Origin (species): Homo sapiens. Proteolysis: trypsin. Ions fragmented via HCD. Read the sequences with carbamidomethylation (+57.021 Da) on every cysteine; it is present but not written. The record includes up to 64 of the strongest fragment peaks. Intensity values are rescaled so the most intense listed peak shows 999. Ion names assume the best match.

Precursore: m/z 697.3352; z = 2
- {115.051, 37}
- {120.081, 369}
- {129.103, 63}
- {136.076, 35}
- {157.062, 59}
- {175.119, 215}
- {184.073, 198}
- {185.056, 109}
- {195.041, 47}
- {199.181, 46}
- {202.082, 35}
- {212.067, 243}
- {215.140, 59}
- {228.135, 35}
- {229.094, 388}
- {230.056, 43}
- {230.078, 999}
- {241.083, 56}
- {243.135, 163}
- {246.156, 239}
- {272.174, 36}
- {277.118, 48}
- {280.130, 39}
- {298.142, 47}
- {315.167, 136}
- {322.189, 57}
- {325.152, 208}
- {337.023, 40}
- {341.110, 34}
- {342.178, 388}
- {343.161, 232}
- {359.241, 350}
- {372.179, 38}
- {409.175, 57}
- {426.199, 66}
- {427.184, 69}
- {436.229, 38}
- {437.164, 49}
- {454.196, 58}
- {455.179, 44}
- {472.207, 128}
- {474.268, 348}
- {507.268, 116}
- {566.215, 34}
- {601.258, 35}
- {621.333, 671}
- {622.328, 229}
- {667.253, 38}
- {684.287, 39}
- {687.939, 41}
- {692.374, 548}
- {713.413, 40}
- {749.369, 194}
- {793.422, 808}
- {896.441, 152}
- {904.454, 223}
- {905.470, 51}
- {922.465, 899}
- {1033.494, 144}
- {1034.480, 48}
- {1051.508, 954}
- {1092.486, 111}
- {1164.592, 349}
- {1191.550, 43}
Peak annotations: y1 +R (175.12) | y2 +A (246.16) | y3 +I (359.24) | y4 +D (474.27) | y5 +F (621.33) | y6 +A (692.37) | y7 +T (793.42) | y8 +E (922.47) | y9 +E (1051.51) | y10 +L (1164.59) | b2 +NN(+0.98) (230.08) | b3 +L (343.16) | b4 +E (472.21) | y8-H2O (904.45) | y9-H2O (1033.49) | y9-NH3 (1034.48) | b2-H2O (212.07) | b3-H2O (325.15) | b4-H2O (454.20) | b4-NH3 (455.18) | b6-H2O (684.29) | a2 (202.08) | a3 (315.17) | internal LE-CO (215.14) | internal LE (243.14) | internal LEE (372.18) | immonium F (120.08)
Putative peptide: NN(+0.98)LEETAFDIAR
Probability correct: 75%
Also possible: N(+0.98)NLEETAFDIAR (20%)
The site of the modification is ambiguous.
Source protein: Ankyrin repeat domain-containing protein 49 (ANKRD49, Q8WVL7)
Neutral mass: 1392.656 Da